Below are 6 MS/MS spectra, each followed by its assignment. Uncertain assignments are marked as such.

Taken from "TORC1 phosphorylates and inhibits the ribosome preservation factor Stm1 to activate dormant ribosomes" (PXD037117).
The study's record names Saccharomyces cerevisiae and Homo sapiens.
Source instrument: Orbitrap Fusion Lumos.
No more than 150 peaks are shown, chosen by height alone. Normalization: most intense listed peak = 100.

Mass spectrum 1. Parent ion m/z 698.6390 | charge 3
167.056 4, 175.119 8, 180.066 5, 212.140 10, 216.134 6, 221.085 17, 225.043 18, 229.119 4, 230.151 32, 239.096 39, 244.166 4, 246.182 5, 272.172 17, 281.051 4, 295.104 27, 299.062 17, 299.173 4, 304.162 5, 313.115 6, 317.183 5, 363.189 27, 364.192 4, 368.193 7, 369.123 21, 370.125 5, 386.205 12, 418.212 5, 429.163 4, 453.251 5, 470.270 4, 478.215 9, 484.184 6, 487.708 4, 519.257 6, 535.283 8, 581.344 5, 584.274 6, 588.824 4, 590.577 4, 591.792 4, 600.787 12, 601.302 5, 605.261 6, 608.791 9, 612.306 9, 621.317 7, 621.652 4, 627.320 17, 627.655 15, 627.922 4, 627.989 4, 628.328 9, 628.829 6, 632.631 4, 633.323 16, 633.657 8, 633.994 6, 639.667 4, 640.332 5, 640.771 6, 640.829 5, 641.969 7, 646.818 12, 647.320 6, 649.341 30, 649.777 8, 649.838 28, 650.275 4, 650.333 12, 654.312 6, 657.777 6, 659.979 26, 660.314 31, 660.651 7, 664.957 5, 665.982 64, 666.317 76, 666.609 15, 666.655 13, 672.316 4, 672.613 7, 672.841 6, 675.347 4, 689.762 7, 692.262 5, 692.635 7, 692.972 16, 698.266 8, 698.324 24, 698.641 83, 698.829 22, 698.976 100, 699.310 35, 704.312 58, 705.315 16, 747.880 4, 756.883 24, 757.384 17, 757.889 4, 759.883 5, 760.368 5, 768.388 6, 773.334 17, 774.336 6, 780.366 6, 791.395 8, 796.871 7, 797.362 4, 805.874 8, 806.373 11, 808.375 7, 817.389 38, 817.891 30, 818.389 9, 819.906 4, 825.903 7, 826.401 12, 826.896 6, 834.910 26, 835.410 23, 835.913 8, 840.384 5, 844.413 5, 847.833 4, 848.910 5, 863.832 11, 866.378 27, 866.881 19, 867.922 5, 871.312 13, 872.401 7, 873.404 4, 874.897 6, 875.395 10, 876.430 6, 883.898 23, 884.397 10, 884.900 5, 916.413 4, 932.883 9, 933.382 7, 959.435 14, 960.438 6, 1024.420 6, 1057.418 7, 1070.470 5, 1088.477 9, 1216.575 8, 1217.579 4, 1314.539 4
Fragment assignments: 363.189 (y3), 478.215 (y4), 704.312 (y6), 871.312 (y7), 1057.418 (y9), 1314.539 (y11), 657.777 (y11²⁺), 805.874 (y14²⁺), 932.883 (y16²⁺), 664.957 (y17³⁺), 230.151 (b2), 317.183 (b3), 484.184 (b4), 780.366 (b7), 519.257 (b9²⁺), 612.306 (b11²⁺), 866.378 (b15²⁺), 773.334 (y7-H3PO4), 872.401 (y8-H3PO4), 959.435 (y9-H3PO4), 1088.477 (y10-H3PO4), 1216.575 (y11-H3PO4), 608.791 (y11-H3PO4²⁺), 672.841 (y12-H3PO4²⁺), 756.883 (y14-H3PO4²⁺), 796.871 (y14-H2O²⁺), 797.362 (y14-NH3²⁺), 840.384 (y15-H3PO4²⁺), 883.898 (y16-H3PO4²⁺), 212.140 (b2-H2O), 299.173 (b3-H2O), 386.205 (b4-H3PO4), 470.270 (b9-H3PO4²⁺), 646.818 (b12-H3PO4²⁺), 817.389 (b15-H3PO4²⁺), 665.982 (parent-H3PO4³⁺), 692.635 (parent-H2O³⁺), 692.972 (parent-NH3³⁺), 698.641 (parent³⁺), 216.134 (KS internal), 429.163 (PEDS internal), 364.192 (y3+i), 647.320 (b12-H3PO4²⁺+i), 666.317 (parent-H3PO4³⁺+i), 666.655 (parent-H3PO4³⁺+2i), 698.976 (parent³⁺+i), 699.310 (parent³⁺+2i), 705.315 (y6+i), 757.384 (y14-H3PO4²⁺+i), 757.889 (y14-H3PO4²⁺+2i), 774.336 (y7-H3PO4+i), 806.373 (y14²⁺+i), 817.891 (b15-H3PO4²⁺+i), 818.389 (b15-H3PO4²⁺+2i), 866.881 (b15²⁺+i), 873.404 (y8-H3PO4+i), 884.397 (y16-H3PO4²⁺+i), 884.900 (y16-H3PO4²⁺+2i), 933.382 (y16²⁺+i), 960.438 (y9-H3PO4+i), 1217.579 (y11-H3PO4+i)
Possible identities:
1. TKSS[Phospho]PAKKESVS[Phospho]PEDSEK 98%

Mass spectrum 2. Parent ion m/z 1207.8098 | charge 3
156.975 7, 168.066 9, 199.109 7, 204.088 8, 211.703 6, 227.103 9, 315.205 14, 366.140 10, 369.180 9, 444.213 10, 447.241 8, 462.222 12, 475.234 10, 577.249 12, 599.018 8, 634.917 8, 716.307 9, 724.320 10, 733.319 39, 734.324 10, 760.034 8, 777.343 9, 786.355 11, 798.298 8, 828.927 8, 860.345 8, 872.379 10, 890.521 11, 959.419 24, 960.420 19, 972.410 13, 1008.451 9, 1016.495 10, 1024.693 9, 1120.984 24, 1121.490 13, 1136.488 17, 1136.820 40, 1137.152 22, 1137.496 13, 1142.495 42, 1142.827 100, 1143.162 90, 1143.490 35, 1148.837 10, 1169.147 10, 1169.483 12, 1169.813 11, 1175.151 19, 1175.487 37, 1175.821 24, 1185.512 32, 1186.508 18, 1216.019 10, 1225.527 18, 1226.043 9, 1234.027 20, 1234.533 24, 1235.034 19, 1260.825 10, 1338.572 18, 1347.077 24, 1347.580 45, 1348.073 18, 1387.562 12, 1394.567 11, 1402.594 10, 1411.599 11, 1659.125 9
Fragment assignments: no assignments
Possible identities: unidentified

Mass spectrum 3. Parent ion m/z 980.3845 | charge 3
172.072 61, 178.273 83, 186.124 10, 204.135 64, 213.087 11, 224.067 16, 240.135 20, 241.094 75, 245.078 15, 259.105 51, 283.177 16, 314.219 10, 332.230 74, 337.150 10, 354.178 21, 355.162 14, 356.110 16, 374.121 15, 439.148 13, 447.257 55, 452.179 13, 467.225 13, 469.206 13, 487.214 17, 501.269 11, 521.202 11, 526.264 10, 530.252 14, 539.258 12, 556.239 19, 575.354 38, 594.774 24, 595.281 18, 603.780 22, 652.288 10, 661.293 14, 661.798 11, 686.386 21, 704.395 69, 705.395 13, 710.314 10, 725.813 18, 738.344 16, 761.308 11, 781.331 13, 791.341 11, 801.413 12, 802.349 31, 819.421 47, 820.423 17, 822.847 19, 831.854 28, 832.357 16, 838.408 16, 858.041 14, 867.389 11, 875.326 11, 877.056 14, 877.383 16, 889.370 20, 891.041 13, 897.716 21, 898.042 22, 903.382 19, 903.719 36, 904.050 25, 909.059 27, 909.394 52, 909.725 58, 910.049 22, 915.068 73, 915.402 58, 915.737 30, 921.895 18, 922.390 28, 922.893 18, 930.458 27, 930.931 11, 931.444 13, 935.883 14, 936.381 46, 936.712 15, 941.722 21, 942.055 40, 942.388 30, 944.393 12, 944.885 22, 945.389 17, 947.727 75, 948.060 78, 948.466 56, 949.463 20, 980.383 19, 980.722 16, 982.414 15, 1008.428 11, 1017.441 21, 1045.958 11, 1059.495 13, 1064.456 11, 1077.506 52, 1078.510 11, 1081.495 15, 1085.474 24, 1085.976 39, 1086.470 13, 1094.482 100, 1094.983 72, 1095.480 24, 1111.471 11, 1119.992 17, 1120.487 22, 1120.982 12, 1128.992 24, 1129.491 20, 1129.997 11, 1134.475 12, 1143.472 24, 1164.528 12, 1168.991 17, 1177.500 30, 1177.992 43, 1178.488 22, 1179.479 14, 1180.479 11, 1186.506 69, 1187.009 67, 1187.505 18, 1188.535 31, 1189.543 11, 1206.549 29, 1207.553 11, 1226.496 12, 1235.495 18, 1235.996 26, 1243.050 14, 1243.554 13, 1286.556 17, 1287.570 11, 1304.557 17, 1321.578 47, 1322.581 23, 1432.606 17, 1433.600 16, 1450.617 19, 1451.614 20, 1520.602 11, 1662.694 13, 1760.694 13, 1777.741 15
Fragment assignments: 204.135 (y2), 332.230 (y3), 447.257 (y4), 575.354 (y5), 704.395 (y6), 819.421 (y7), 948.466 (y8), 1077.506 (y9), 539.258 (y9²⁺), 1206.549 (y10), 603.780 (y10²⁺), 1321.578 (y11), 661.293 (y11²⁺), 1450.617 (y12), 725.813 (y12²⁺), 1760.694 (y14), 1143.472 (y19²⁺), 172.072 (b2), 259.105 (b3), 487.214 (b5), 936.381 (b9), 186.124 (y2-H2O), 314.219 (y3-H2O), 686.386 (y6-H2O), 801.413 (y7-H2O), 930.458 (y8-H2O), 931.444 (y8-NH3), 1059.495 (y9-H2O), 530.252 (y9-H2O²⁺), 1188.535 (y10-H2O), 594.774 (y10-H2O²⁺), 1304.557 (y11-NH3), 652.288 (y11-H2O²⁺), 1432.606 (y12-H2O), 781.331 (y13-H2O²⁺), 1662.694 (y14-H3PO4), 831.854 (y14-H3PO4²⁺), 1777.741 (y15-H3PO4), 889.370 (y15-H3PO4²⁺), 1017.441 (y17-H3PO4²⁺), 1045.958 (y18-H3PO4²⁺), 1094.482 (y19-H3PO4²⁺), 1134.475 (y19-H2O²⁺), 1235.495 (y21-H3PO4²⁺), 241.094 (b3-H2O), 354.178 (b4-H2O), 355.162 (b4-NH3), 469.206 (b5-H2O), 556.239 (b6-H3PO4), 710.314 (b8-H3PO4), 838.408 (b9-H3PO4), 1081.495 (b11-H3PO4), 1520.602 (b14-H3PO4), 947.727 (parent-H3PO4³⁺), 980.383 (parent³⁺), 245.078 (ED internal), 283.177 (PGK internal), 356.110 (EED-H2O internal), 374.121 (EED internal), 501.269 (EKDK internal), 526.264 (PGKQD internal), 595.281 (y10-H2O²⁺+i), 661.798 (y11²⁺+i), 705.395 (y6+i), 820.423 (y7+i), 832.357 (y14-H3PO4²⁺+i), 948.060 (parent-H3PO4³⁺+i), 949.463 (y8+i), 980.722 (parent³⁺+i), 1078.510 (y9+i), 1094.983 (y19-H3PO4²⁺+i), 1095.480 (y19-H3PO4²⁺+2i), 1189.543 (y10-H2O+i), 1207.553 (y10+i), 1235.996 (y21-H3PO4²⁺+i), 1322.581 (y11+i), 1433.600 (y12-H2O+i), 1451.614 (y12+i)
Possible identities:
1. NGSLDS[Phospho]PGKQDT[Phospho]EEDEEEDEKDKGK 99%

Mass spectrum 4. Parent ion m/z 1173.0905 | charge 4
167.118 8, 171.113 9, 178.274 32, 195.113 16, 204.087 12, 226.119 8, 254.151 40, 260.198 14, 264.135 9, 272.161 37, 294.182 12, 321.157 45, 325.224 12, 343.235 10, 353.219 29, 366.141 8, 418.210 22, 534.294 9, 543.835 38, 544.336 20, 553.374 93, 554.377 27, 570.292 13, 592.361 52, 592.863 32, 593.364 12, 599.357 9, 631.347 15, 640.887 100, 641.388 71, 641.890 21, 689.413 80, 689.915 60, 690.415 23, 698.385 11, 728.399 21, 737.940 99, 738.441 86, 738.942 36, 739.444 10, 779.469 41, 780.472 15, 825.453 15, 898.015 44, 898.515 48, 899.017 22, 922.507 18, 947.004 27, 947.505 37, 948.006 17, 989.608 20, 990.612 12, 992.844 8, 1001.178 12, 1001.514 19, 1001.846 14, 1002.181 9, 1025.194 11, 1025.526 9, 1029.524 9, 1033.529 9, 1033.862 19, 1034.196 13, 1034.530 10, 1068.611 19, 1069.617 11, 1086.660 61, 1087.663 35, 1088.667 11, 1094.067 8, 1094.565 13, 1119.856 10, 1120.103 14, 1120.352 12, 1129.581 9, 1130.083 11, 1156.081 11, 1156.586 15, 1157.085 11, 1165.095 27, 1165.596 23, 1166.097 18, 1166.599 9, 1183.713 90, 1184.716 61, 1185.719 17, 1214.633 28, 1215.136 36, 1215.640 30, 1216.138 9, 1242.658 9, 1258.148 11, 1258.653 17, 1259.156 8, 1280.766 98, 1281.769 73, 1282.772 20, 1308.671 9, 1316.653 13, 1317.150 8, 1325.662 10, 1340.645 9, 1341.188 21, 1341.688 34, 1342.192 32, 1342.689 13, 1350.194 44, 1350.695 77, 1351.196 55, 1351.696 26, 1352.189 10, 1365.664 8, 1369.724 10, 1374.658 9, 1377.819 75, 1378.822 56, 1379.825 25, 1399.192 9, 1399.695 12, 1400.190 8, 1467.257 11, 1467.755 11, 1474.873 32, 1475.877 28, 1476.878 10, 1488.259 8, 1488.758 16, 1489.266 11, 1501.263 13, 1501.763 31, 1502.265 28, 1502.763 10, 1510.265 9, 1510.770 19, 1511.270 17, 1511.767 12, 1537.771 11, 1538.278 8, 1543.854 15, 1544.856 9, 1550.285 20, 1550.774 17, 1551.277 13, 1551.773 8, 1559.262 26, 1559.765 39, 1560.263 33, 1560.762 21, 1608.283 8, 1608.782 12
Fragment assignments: 260.198 (y2), 553.374 (y5), 779.469 (y7), 989.608 (y9), 1086.660 (y10), 543.835 (y10²⁺), 1183.713 (y11), 592.361 (y11²⁺), 1280.766 (y12), 640.887 (y12²⁺), 1377.819 (y13), 689.413 (y13²⁺), 1474.873 (y14), 737.940 (y14²⁺), 947.004 (y18²⁺), 171.113 (b2), 272.161 (b3), 1068.611 (b10), 1543.854 (b14), 1094.067 (b20²⁺), 1129.581 (b21²⁺), 1165.095 (b22²⁺), 1214.633 (b23²⁺), 1258.148 (b24²⁺), 1308.671 (b25²⁺), 1399.192 (b26²⁺), 898.015 (y18-H3PO4²⁺), 254.151 (b3-H2O), 353.219 (b4-H2O), 922.507 (b9-H2O), 1350.194 (b26-H3PO4²⁺), 1559.262 (b30-H3PO4²⁺), 167.118 (PP-CO internal), 195.113 (PP internal), 226.119 (PQ internal), 294.182 (PPV internal), 534.294 (PPLPE internal), 570.292 (PQSEK internal), 599.357 (PPPPPL internal), 631.347 (PPPLPE internal), 698.385 (PQSEKK internal), 544.336 (y10²⁺+i), 554.377 (y5+i), 592.863 (y11²⁺+i), 593.364 (y11²⁺+2i), 641.388 (y12²⁺+i), 641.890 (y12²⁺+2i), 689.915 (y13²⁺+i), 690.415 (y13²⁺+2i), 738.441 (y14²⁺+i), 738.942 (y14²⁺+2i), 739.444 (y14²⁺+3i), 780.472 (y7+i), 898.515 (y18-H3PO4²⁺+i), 899.017 (y18-H3PO4²⁺+2i), 947.505 (y18²⁺+i), 948.006 (y18²⁺+2i), 990.612 (y9+i), 1069.617 (b10+i), 1087.663 (y10+i), 1088.667 (y10+2i), 1094.565 (b20²⁺+i), 1130.083 (b21²⁺+i), 1165.596 (b22²⁺+i), 1166.097 (b22²⁺+2i), 1166.599 (b22²⁺+3i), 1184.716 (y11+i), 1185.719 (y11+2i), 1215.136 (b23²⁺+i), 1215.640 (b23²⁺+2i), 1216.138 (b23²⁺+3i), 1258.653 (b24²⁺+i), 1259.156 (b24²⁺+2i), 1281.769 (y12+i), 1282.772 (y12+2i), 1350.695 (b26-H3PO4²⁺+i), 1351.196 (b26-H3PO4²⁺+2i), 1351.696 (b26-H3PO4²⁺+3i), 1378.822 (y13+i), 1379.825 (y13+2i), 1399.695 (b26²⁺+i), 1400.190 (b26²⁺+2i), 1475.877 (y14+i), 1476.878 (y14+2i), 1544.856 (b14+i), 1559.765 (b30-H3PO4²⁺+i), 1560.263 (b30-H3PO4²⁺+2i), 1560.762 (b30-H3PO4²⁺+3i)
Possible identities:
1. VATVPQSEKKPSKYPLC[Carbamidomethyl]SADAAVSTT[Phospho]PPGS[Phospho]PPPPPPLPEPPVLK 65%
2. VATVPQSEKKPSKYPLC[Carbamidomethyl]SADAAVS[Phospho]TTPPGS[Phospho]PPPPPPLPEPPVLK 25%
3. VATVPQSEKKPSKYPLC[Carbamidomethyl]SADAAVST[Phospho]TPPGS[Phospho]PPPPPPLPEPPVLK 5%
These differ only in where the modification sits.

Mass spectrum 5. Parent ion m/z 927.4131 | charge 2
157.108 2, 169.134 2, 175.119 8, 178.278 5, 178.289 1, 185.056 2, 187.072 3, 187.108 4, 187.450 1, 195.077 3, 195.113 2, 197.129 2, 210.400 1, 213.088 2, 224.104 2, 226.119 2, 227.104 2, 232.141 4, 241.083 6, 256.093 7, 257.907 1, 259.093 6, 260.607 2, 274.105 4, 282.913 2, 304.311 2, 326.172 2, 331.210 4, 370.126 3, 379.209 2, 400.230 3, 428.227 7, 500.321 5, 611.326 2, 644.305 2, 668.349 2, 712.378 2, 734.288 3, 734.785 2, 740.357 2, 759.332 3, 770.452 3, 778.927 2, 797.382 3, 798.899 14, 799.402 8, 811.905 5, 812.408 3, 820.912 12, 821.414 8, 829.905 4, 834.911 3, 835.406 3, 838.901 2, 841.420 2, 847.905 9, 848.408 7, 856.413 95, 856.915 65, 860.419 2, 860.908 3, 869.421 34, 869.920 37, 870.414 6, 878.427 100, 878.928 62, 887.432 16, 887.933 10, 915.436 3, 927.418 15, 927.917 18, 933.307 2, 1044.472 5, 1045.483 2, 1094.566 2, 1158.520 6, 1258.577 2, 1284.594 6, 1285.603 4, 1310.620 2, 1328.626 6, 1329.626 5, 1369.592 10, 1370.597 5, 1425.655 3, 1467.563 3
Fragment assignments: 175.119 (y1), 232.141 (y2), 331.210 (y3), 428.227 (b4), 915.436 (b8), 1044.472 (b9), 1158.520 (b11), 157.108 (y1-H2O), 400.230 (y4-H3PO4), 712.378 (y8-H3PO4), 841.420 (y9-H3PO4), 1328.626 (y13-H3PO4), 820.912 (y16-H3PO4²⁺), 1425.655 (b14-H3PO4), 187.108 (a2), 887.432 (a8), 878.427 (parent-H3PO4²⁺), 927.418 (parent²⁺), 821.414 (y16-H3PO4²⁺+i), 878.928 (parent-H3PO4²⁺+i), 927.917 (parent²⁺+i), 1045.483 (b9+i), 1329.626 (y13-H3PO4+i)
Possible identities:
1. DVGRPNFEEGGPTS[Phospho]VGR 90%
2. DVGRPNFEEGGPT[Phospho]SVGR 10%
These differ only in where the modification sits.

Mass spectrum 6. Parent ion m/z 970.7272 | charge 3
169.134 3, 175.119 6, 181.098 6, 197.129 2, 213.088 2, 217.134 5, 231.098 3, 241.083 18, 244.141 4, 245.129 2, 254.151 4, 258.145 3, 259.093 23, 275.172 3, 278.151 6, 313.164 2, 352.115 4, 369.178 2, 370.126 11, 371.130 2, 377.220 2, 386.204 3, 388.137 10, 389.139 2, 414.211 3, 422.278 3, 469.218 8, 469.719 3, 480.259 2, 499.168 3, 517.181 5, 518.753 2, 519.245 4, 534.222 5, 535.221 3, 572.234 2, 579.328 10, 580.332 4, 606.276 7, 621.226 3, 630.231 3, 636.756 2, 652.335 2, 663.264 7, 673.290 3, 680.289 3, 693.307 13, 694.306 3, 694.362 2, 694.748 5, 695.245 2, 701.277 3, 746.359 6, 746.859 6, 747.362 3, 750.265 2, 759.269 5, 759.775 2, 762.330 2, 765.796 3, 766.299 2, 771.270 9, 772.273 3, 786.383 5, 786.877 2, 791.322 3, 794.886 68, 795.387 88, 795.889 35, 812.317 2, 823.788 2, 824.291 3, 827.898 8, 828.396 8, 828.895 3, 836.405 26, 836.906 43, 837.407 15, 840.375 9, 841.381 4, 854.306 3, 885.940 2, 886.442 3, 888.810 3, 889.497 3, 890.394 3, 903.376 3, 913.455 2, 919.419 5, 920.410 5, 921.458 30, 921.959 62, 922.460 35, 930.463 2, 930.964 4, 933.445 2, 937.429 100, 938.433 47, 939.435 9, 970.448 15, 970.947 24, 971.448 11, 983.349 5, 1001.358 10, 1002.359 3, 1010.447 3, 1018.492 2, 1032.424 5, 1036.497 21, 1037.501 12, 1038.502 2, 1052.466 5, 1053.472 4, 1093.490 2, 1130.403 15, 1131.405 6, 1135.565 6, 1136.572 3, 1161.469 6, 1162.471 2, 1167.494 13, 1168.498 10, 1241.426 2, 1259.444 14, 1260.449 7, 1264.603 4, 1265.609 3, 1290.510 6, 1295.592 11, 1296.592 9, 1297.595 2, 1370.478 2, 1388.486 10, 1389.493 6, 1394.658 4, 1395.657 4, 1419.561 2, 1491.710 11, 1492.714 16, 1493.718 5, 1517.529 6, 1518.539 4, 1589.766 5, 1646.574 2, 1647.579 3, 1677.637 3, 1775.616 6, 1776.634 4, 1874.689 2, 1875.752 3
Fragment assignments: 275.172 (y2), 519.245 (y4), 606.276 (y5), 693.307 (y6), 840.375 (y7), 937.429 (y8), 469.218 (y8²⁺), 1036.497 (y9), 518.753 (y9²⁺), 1135.565 (y10), 1264.603 (y11), 244.141 (b2), 771.270 (b7), 1001.358 (b9), 1130.403 (b10), 1259.444 (b11), 630.231 (b11²⁺), 1388.486 (b12), 694.748 (b12²⁺), 1517.529 (b13), 759.269 (b13²⁺), 1646.574 (b14), 823.788 (b14²⁺), 1775.616 (b15), 1874.689 (b16), 258.145 (y2-NH3), 386.204 (y3-H2O), 919.419 (y8-H2O), 920.410 (y8-NH3), 1018.492 (y9-H2O), 313.164 (b3-H3PO4), 414.211 (b4-H3PO4), 673.290 (b7-H3PO4), 854.306 (b8-H2O), 903.376 (b9-H3PO4), 983.349 (b9-H2O), 1032.424 (b10-H3PO4), 1161.469 (b11-H3PO4), 1241.426 (b11-H2O), 621.226 (b11-H2O²⁺), 1290.510 (b12-H3PO4), 1370.478 (b12-H2O), 1419.561 (b13-H3PO4), 750.265 (b13-H2O²⁺), 1677.637 (b15-H3PO4), 370.126 (EEE-H2O internal), 388.137 (EEE internal), 517.181 (EEEE internal), 534.222 (PFSSD internal), 663.264 (PFSSDE internal), 371.130 (EEE-H2O internal+i), 389.139 (EEE internal+i), 469.719 (y8²⁺+i), 535.221 (PFSSD internal+i), 694.306 (y6+i), 695.245 (b12²⁺+i), 759.775 (b13²⁺+i), 772.273 (b7+i), 824.291 (b14²⁺+i), 841.381 (y7+i), 938.433 (y8+i), 939.435 (y8+2i), 1002.359 (b9+i), 1037.501 (y9+i), 1038.502 (y9+2i), 1131.405 (b10+i), 1136.572 (y10+i), 1162.471 (b11-H3PO4+i), 1260.449 (b11+i), 1265.609 (y11+i), 1389.493 (b12+i), 1518.539 (b13+i), 1647.579 (b14+i), 1776.634 (b15+i)
Possible identities:
1. RSS[Phospho]TSGDTEEEEEEEVVPFSSDEQK 70%
2. RS[Phospho]STSGDTEEEEEEEVVPFSSDEQK 15%
3. RSSTS[Phospho]GDTEEEEEEEVVPFSSDEQK 10%
These differ only in where the modification sits.